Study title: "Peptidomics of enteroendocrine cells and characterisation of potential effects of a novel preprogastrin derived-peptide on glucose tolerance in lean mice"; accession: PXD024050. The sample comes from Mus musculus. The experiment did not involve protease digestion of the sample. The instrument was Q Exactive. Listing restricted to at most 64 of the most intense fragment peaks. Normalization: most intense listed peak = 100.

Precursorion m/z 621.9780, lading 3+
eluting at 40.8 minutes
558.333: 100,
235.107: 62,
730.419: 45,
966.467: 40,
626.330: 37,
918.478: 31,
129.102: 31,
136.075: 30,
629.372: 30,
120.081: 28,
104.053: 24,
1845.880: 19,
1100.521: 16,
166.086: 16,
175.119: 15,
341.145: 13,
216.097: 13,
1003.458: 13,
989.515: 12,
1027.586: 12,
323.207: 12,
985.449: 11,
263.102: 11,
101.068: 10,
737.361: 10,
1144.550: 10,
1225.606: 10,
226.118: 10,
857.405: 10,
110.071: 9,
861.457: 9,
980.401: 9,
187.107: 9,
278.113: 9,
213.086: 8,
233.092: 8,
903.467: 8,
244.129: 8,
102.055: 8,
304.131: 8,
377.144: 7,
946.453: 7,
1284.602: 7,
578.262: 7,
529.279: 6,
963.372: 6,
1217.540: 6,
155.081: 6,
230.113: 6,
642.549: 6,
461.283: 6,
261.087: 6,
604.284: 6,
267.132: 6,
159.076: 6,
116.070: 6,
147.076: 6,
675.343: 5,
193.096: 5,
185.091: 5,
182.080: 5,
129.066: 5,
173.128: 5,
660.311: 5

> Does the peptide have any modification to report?
No modification to report.

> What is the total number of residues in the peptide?
The peptide is 19 residues long.

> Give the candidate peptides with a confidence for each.
MGTNKGASQAGMTAPGTKR
Probability: 99%

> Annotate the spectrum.
- immonium M, 104.053
- y1, 175.119
- internal GAS, 216.097
- internal APG, 226.118
- internal MTA, 304.131
- y4, 461.283
- y5, 558.333
- y6, 629.372
- b7, 660.311
- y7, 730.419
- y8, 861.457
- y9, 918.478
- b11-H2O, 985.449
- y10, 989.515
- b11, 1003.458
- b13-H2O, 1217.540

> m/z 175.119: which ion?
mz=175.119; ion=y1; description=the last residue (R), charge 1+

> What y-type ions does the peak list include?
y1, y4, y5, y6, y7, y8, y9 and y10.

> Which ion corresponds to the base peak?
m/z 558.333 is assigned as y5, that is, the last 5 residues (PGTKR), charge 1+.

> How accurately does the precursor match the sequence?
The deviation from the calculated m/z of 621.9770 is +1.6 ppm.